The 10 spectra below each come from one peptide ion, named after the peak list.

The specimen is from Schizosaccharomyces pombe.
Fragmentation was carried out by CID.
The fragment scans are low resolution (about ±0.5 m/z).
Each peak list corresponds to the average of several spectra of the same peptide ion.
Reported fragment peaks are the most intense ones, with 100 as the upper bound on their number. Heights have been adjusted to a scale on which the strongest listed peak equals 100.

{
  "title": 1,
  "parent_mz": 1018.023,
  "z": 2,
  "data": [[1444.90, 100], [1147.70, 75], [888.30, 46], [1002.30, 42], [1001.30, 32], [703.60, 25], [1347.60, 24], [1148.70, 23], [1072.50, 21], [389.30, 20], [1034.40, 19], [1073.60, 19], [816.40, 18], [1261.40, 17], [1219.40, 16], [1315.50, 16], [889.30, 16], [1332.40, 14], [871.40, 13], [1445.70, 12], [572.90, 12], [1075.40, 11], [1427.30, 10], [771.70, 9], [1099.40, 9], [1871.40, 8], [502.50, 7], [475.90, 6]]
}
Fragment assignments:
y3 +LEK	389.30
y4 +I	502.50
y6 +NS	703.60
y7 +I	816.40
y9 +AF	1034.40
y10 +L	1147.70
y12 +TV	1347.60
y13 +P	1444.90
b4	475.90
b8	888.30
b9 +L	1001.30
b10 +A	1072.50
b11 +F	1219.40
b12 +I	1332.40
b5-H2O	572.90
b8 M+1	889.30
y10 M+1	1148.70
Candidates:
* DSWSDPTVLAFINSILEK	99%

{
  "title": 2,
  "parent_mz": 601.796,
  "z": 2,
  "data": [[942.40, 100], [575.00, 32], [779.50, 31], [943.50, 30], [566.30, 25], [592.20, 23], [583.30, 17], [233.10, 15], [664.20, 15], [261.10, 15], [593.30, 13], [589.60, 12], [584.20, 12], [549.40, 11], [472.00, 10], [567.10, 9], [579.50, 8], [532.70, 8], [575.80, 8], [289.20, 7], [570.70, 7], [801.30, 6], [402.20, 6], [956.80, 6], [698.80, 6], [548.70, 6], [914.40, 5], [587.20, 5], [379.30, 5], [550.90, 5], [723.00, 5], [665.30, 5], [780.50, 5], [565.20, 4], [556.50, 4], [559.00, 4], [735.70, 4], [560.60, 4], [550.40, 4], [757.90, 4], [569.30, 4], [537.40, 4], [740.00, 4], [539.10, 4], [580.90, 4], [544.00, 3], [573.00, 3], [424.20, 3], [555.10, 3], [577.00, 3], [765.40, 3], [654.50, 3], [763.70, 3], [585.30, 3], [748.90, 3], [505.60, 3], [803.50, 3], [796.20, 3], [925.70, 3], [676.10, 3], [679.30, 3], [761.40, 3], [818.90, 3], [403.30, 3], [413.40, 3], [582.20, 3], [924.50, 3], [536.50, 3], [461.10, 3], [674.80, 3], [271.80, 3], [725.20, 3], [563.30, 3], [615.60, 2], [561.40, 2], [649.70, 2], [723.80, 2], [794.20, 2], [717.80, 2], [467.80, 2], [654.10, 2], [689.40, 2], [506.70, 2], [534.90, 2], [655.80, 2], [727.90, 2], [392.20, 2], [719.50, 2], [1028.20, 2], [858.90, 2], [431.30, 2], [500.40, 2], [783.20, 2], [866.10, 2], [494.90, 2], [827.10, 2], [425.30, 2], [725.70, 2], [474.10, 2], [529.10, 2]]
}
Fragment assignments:
y2 +NR	289.20
y3 +I	402.20
y4 +F	549.40
y5 +D	664.20
y6 +D	779.50
y7 +Y	942.40
y7²⁺	472.00
b2 +FL	261.10
b3 +Y	424.20
b6 +DDF	801.30
b7 +I	914.40
y6-H2O	761.40
a2	233.10
y4 M+1	550.40
y5 M+1	665.30
y6 M+1	780.50
y7 M+1	943.50
Candidates:
* FLYDDFINR	99%

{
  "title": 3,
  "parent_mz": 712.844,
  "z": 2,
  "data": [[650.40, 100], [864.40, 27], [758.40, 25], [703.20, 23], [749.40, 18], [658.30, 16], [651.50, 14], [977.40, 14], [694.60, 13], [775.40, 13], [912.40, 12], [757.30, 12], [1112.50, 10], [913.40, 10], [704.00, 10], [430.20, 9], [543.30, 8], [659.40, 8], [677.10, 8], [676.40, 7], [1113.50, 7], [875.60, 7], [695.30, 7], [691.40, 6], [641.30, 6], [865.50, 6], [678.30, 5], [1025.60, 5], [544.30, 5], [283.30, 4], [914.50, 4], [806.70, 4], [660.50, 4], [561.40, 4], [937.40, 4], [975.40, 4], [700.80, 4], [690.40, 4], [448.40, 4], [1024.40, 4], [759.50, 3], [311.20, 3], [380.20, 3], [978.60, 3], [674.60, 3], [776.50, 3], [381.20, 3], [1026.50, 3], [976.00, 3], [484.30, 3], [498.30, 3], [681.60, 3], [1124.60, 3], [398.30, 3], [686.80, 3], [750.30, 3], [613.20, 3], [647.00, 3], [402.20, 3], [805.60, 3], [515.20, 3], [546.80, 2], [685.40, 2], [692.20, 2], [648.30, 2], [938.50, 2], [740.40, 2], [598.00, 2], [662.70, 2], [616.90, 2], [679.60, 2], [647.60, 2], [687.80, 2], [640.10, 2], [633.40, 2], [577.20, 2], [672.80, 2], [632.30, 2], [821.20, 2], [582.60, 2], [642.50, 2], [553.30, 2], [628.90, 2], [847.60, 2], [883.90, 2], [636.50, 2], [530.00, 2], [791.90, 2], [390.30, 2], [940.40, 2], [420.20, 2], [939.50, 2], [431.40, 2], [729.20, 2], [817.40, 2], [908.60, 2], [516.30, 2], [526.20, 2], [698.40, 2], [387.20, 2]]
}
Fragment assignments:
y4	553.30
y5 +P	650.40
y6 +V	749.40
y7 +D	864.40
y8 +L	977.40
y9 +F	1124.60
b5	561.40
b6 +D	676.40
b7 +V	775.40
y5-H2O	632.30
b4-H2O	430.20
b5-H2O	543.30
b6-H2O	658.30
b7-H2O	757.30
b7-NH3	758.40
b4-H2O M+1	431.40
y5 M+1	651.50
b6-H2O M+1	659.40
y6 M+1	750.30
b7-NH3 M+1	759.50
b7 M+1	776.50
y7 M+1	865.50
y8 M+1	978.60
Candidates:
* EGNFLDVPYNTR	99%

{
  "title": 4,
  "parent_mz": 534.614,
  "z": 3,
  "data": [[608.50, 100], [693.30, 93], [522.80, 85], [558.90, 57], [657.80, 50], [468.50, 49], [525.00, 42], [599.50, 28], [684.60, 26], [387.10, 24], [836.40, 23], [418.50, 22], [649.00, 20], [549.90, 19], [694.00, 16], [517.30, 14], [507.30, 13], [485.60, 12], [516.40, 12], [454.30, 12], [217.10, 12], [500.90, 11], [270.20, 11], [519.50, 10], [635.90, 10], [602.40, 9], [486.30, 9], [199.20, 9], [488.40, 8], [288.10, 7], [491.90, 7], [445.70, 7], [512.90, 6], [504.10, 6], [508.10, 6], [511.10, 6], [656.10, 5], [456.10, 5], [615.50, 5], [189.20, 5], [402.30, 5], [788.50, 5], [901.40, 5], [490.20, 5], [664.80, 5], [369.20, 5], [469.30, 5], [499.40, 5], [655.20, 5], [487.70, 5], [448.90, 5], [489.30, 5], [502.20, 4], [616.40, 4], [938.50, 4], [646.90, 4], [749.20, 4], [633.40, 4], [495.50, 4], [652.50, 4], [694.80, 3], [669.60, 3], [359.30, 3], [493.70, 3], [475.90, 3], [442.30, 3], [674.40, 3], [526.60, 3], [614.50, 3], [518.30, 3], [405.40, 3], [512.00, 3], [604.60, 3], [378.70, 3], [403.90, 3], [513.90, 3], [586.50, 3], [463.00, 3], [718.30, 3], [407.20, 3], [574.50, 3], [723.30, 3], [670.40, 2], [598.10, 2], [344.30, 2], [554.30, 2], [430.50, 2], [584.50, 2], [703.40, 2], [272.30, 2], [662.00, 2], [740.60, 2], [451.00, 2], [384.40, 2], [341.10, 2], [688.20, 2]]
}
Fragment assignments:
y4	488.40
y5 +N	602.40
y6 +T	703.40
y8²⁺ +HE	485.60
y9²⁺ +F	558.90
y11²⁺ +VV	657.80
y12²⁺ +A	693.30
b2 +DT	217.10
b3 +A	288.10
b5 +VV	486.30
b6 +F	633.40
b9²⁺ +HET	500.90
y9-H2O²⁺	549.90
y11-H2O²⁺	649.00
b4 or y3	387.10
b11-H2O²⁺ or y10-H2O²⁺	599.50
y10²⁺ or b11²⁺	608.50
Candidates:
* DTAVVFHETNTLVR	99%

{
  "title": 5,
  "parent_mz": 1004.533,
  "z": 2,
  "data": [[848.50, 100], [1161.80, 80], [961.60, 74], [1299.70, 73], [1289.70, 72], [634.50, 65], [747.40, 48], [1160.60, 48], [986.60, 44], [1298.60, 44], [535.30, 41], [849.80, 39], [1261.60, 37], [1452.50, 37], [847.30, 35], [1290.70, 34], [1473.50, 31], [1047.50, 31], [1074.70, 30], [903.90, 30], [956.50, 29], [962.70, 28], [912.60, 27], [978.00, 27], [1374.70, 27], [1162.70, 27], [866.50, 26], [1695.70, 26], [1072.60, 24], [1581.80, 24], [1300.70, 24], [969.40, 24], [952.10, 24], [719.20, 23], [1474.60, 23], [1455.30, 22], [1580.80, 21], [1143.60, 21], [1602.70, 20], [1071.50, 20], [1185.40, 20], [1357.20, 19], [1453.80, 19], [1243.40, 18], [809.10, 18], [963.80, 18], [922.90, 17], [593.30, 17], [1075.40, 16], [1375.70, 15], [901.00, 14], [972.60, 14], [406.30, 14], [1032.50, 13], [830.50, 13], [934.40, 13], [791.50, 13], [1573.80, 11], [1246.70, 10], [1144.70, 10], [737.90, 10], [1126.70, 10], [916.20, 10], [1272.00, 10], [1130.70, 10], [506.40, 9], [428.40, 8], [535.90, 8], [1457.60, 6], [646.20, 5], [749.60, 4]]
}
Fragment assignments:
y4	406.30
y5 +E	535.30
y6 +V	634.50
y7 +L	747.40
y8 +T	848.50
y9 +L	961.60
y10 +L	1074.70
y11 +S	1161.80
y12 +Q	1289.70
y14 +QY	1580.80
y16²⁺ +QD	912.60
b6	719.20
b7 +Q	847.30
b8 +S	934.40
b9 +L	1047.50
b10 +L	1160.60
b11 +T	1261.60
b12 +L	1374.70
b14 +VE	1602.70
b10-NH3	1143.60
y8-H2O or b7-NH3	830.50
y9 M+1	962.70
b10-NH3 M+1	1144.70
y11 M+1	1162.70
y12 M+1	1290.70
b12 M+1	1375.70
y14 M+1	1581.80
Candidates:
* ALQDQYQSLLTLVESTAK	99%

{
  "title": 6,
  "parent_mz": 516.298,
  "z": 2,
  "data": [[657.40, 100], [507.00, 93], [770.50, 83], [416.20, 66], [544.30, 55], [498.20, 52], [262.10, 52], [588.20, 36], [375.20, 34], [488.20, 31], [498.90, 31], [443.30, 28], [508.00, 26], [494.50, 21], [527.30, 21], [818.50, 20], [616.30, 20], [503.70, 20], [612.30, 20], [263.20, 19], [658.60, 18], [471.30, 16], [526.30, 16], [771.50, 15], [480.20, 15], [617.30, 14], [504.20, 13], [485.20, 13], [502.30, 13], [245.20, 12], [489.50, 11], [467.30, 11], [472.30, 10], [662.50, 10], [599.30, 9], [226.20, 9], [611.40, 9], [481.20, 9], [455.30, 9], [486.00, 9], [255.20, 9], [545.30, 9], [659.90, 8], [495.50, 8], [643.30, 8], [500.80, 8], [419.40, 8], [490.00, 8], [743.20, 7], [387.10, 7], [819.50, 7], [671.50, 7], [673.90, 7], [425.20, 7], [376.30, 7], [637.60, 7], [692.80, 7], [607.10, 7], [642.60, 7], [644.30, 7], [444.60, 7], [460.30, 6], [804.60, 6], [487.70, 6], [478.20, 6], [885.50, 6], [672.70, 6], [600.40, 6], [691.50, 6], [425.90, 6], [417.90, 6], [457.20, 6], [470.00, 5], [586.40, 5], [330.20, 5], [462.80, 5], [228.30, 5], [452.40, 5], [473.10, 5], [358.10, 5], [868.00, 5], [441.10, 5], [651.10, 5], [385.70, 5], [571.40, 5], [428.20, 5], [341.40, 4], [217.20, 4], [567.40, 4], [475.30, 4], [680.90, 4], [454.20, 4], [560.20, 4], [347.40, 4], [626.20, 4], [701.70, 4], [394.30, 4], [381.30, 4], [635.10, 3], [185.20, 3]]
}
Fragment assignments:
y4	416.20
y5 +Q	544.30
y6 +I	657.40
y7 +L	770.50
b2 +FN	262.10
b3 +L	375.20
b4 +I	488.20
b5 +Q	616.30
b8 +PAT	885.50
y5-H2O	526.30
y5-NH3	527.30
b3-NH3	358.10
b4-NH3	471.30
b5-NH3	599.30
a4	460.30
precursor-H2O²⁺	507.00
b3 M+1	376.30
y5 M+1	545.30
y6 M+1	658.60
y7 M+1	771.50
Candidates:
* FNLIQPATK	99%

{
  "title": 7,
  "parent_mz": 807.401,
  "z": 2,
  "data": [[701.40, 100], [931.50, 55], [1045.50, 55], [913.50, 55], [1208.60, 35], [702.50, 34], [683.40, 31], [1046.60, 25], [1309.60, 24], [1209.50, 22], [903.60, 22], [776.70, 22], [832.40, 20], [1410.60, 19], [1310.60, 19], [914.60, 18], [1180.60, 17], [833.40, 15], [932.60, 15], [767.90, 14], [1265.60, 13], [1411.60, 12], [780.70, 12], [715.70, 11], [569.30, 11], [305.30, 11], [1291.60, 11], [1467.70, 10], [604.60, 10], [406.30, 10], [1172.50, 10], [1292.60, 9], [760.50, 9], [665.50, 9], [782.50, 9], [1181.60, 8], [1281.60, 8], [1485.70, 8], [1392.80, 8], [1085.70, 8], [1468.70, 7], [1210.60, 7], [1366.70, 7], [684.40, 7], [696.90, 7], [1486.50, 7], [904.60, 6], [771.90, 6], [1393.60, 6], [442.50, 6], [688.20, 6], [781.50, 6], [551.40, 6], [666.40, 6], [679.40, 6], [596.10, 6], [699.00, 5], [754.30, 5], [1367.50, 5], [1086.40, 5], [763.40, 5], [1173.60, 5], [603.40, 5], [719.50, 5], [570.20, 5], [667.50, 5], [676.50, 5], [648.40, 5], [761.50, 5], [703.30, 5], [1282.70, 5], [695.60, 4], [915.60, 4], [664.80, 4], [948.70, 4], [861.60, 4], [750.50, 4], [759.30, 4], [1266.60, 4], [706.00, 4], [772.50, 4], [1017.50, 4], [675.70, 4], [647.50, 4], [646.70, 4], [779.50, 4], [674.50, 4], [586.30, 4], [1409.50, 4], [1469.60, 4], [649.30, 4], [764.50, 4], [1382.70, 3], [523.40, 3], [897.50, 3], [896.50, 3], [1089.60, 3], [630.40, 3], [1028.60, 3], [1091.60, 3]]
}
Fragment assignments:
y3 +TGK	305.30
y4 +T	406.30
y6 +NY	683.40
y7 +V	782.50
y8 +M	913.50
y11 +SGD	1172.50
y12²⁺ +R	664.80
y13²⁺ +T	715.70
y14²⁺ +I	771.90
b6	586.30
b7 +D	701.40
b8 +M	832.40
b9 +V	931.50
b10 +N	1045.50
b11 +Y	1208.60
b12 +T	1309.60
b13 +T	1410.60
b14 +G	1467.70
y8-NH3	896.50
b12-H2O	1291.60
a10	1017.50
a11	1180.60
a12	1281.60
a13	1382.70
y5 or b6-NH3	569.30
b7 M+1	702.50
y8 M+1	914.60
b9 M+1	932.60
b10 M+1	1046.60
y11 M+1	1173.60
b11 M+1	1209.50
b13 M+1	1411.60
b14 M+1	1468.70
Candidates:
* AITRSGDMVNYTTGK	99%

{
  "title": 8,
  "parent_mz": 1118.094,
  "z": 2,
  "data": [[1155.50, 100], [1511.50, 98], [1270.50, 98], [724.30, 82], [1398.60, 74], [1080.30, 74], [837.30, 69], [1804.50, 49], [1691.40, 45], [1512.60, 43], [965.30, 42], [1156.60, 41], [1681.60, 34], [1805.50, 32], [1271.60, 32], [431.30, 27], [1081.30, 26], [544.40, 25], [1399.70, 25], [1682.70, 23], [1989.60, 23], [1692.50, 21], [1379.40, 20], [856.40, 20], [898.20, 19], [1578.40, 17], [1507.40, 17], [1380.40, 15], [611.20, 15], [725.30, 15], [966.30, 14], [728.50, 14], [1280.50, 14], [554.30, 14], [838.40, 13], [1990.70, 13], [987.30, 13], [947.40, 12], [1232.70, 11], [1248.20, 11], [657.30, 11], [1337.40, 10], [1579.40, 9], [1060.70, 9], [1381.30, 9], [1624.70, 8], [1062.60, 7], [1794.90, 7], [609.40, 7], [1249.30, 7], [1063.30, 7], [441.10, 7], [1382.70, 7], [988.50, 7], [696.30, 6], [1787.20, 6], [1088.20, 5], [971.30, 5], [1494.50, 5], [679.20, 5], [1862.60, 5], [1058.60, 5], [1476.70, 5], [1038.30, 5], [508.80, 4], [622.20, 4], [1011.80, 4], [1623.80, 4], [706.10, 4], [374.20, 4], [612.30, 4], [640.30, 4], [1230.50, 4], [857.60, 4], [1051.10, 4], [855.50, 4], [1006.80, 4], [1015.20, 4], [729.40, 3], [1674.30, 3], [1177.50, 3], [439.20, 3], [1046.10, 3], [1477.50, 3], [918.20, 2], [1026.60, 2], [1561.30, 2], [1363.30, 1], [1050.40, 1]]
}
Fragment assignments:
y3 +QAR	374.20
y4 +G	431.30
y5 +L	544.40
y6 +I	657.30
y7 +A	728.50
y8 +Q	856.40
y9 +M	987.30
y11 +PA	1155.50
y12 +D	1270.50
y13 +Q	1398.60
y14 +L	1511.50
y15 +I	1624.70
y16 +G	1681.60
y17 +L	1794.90
y17²⁺	898.20
y19²⁺ +EV	1011.80
y20²⁺ +P	1060.70
b4	441.10
b5 +L	554.30
b6 +G	611.20
b7 +I	724.30
b8 +L	837.30
b9 +Q	965.30
b10 +D	1080.30
b11 +P	1177.50
b13 +AM	1379.40
b14 +Q	1507.40
b15 +A	1578.40
b16 +I	1691.40
b17 +L	1804.50
b19 +GQ	1989.60
y6-NH3	640.30
y14-NH3	1494.50
b7-H2O	706.10
b10-NH3	1063.30
b12-H2O	1230.50
a7	696.30
b9-H2O or y18²⁺	947.40
b6 M+1	612.30
b7 M+1	725.30
y7 M+1	729.40
y8 M+1	857.60
b9 M+1	966.30
b10 M+1	1081.30
y11 M+1	1156.60
y12 M+1	1271.60
b13 M+1	1380.40
y13 M+1	1399.70
y14 M+1	1512.60
b15 M+1	1579.40
y16 M+1	1682.70
b16 M+1	1692.50
b17 M+1	1805.50
b19 M+1	1990.70
Candidates:
* DPEVLGILQDPAMQAILGQAR	99%

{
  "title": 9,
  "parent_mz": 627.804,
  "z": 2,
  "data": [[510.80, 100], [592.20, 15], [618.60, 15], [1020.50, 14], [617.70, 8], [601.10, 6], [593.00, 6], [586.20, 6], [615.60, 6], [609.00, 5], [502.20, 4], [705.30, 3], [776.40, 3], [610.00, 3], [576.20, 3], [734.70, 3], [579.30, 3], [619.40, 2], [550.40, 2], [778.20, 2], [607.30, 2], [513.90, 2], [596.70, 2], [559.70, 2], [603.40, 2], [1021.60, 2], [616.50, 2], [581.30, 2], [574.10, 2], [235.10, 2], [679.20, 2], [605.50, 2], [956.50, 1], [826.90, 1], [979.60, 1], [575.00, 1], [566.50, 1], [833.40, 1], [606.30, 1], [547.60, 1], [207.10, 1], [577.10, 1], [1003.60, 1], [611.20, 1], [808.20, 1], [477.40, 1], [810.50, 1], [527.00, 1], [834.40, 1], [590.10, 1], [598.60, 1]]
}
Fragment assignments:
y5	576.20
y6 +E	705.30
y7 +A	776.40
y9 +PF	1020.50
y9²⁺	510.80
y10²⁺ +Y	592.20
b5	550.40
b7 +EV	778.20
precursor-H2O²⁺	618.60
y5 M+1	577.10
y9 M+1	1021.60
Candidates:
* AYPFAEVNSEK	99%

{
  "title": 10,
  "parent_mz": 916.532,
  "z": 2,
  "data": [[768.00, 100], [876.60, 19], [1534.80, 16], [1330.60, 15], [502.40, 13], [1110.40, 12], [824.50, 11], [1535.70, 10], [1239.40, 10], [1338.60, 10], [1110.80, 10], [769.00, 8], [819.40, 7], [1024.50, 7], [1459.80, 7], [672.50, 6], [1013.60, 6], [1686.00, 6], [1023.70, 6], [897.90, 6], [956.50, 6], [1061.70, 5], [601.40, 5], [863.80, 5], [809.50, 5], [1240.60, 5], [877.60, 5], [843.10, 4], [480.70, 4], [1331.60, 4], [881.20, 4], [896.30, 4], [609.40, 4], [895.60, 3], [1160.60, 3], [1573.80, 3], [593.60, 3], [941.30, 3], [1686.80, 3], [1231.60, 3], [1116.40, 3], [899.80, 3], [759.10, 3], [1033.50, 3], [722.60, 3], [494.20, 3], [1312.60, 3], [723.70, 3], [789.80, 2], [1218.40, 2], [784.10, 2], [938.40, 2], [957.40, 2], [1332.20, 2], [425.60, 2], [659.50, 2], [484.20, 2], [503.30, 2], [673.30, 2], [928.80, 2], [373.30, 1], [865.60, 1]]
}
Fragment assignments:
y3 +ILK	373.30
y4 +E	502.40
y5 +V	601.40
y6 +A	672.50
y7 +F	819.40
y8 +G	876.60
y9 +F	1023.70
y10 +S	1110.40
y11 +E	1239.40
y12 +V	1338.60
y14 +PV	1534.80
y14²⁺	768.00
y15²⁺ +I	824.50
y16²⁺ +L	881.20
b5	494.20
b6 +V	593.60
b7 +E	722.60
b8 +S	809.50
b9 +F	956.50
b10 +G	1013.60
b11 +F	1160.60
b12 +A	1231.60
b13 +V	1330.60
b14 +E	1459.80
b16 +IL	1686.00
b13-H2O	1312.60
y4 M+1	503.30
y8 M+1	877.60
b9 M+1	957.40
y11 M+1	1240.60
b13 M+1	1331.60
y14 M+1	1535.70
b16 M+1	1686.80
Candidates:
* ALIPVVESFGFAVEILK	99%